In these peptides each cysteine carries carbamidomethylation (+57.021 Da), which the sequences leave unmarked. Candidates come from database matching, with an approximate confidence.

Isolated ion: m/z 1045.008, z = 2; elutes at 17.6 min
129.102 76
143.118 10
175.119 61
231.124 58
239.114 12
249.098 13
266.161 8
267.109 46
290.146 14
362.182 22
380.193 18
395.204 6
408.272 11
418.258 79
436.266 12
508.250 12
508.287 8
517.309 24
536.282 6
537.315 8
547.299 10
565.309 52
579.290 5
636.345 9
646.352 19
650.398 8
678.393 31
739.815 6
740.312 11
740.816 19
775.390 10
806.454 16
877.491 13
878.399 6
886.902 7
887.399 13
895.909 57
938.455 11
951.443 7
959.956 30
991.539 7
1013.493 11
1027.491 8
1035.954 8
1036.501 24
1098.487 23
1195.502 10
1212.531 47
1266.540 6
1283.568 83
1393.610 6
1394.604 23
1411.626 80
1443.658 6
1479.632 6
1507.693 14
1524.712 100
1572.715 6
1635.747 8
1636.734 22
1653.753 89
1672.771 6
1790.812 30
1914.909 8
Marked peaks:
- y1, 175.12
- y2, 290.15
- y4, 517.31
- y5, 646.35
- y6, 775.39
- y7, 938.46
- y8, 1098.49
- y9, 1212.53
- y10, 1283.57
- y11, 1411.63
- y12, 1524.71
- y13, 1653.75
- y14, 1790.81
- y14++, 895.91
- y15++, 959.96
- b4, 436.27
- b5, 565.31
- b6, 678.39
- b7, 806.45
- b8, 877.49
- b9, 991.54
- b12, 1443.66
- b13, 1572.72
- b16, 1914.91
- y9-NH3, 1195.50
- y10-NH3, 1266.54
- y11-H2O, 1393.61
- y11-NH3, 1394.60
- y12-NH3, 1507.69
- y13-H2O, 1635.75
- y13-NH3, 1636.73
- y14-H2O++, 886.90
- y14-NH3++, 887.40
- y15-NH3++, 951.44
- b4-H2O, 418.26
- b5-H2O, 547.30
- a2, 143.12
- a4, 408.27
- a5, 537.32
- a6, 650.40
- precursor-NH3++, 1036.50
- internal HE-CO, 239.11
- internal HE-H2O, 249.10
- internal KH, 266.16
- internal HE, 267.11
- internal HEL-H2O, 362.18
- internal HEL, 380.19
- internal KHE, 395.20
- internal HELQ, 508.25
- internal IKHE, 508.29
Rank 1: GIKHELQANCYEEVKDR
Posterior probability: 0.99
Matched intensity: 84% | Protein match: Cofilin-1 (CFL1, P23528) | Residues: 130-146 | Protein's organism: Homo sapiens | Order not fixed by the main ion series: G1-I2, V14-K15

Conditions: The sample originates from Homo sapiens. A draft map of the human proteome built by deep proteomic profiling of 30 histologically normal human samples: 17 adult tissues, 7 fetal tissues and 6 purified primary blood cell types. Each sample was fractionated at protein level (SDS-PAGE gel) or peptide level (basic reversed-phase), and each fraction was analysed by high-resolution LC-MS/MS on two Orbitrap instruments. Sample conditions: clinical group: histologically normal; time: adult; material: natural killer cells; extract: basic reversed-phase peptide fractionation; method: basic reversed-phase fractionation, LTQ Orbitrap Elite; fraction: 16. Fragmentation was carried out by HCD.